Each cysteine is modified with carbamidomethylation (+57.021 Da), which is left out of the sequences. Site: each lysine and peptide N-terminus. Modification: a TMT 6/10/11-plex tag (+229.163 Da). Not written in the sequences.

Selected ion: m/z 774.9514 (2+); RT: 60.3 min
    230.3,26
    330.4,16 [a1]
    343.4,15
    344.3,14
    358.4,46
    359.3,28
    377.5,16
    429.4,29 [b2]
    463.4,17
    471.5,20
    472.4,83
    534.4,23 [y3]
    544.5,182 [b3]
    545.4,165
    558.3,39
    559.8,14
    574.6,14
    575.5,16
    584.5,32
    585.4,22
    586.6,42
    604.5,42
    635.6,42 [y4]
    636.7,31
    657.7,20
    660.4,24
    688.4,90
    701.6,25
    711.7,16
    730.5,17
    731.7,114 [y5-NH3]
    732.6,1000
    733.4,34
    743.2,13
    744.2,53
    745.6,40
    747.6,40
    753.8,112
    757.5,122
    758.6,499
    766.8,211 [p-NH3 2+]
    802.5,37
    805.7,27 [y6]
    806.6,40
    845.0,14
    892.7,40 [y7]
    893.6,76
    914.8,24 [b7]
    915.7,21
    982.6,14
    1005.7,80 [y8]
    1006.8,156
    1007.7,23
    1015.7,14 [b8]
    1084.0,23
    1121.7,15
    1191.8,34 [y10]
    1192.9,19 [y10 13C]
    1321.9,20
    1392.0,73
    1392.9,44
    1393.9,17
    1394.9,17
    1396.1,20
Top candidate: QADLSGITGTK
Confidence: almost certain
Runners-up: n/a
Modified residues: only the fixed ones; Elemental formula: C61[13C]8H119N15[15N]2O22; Mass error: -2.7 ppm; Cleavages seen: 7 of 10; Order taken from the database: G6-I7, G9-K11

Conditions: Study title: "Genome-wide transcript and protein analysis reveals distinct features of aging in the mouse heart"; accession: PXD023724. Sample origin: Mus musculus. Conditions of this sample: strain: Diversity Outbred; material: heart; mixed in run: 10 mice of ages 6, 12 and 18 months, both sexes. Protease: trypsin. Tandem mass spectra were obtained on Orbitrap Fusion by means of CID fragmentation. Low-resolution MS/MS; allow 0.5 m/z on fragment masses.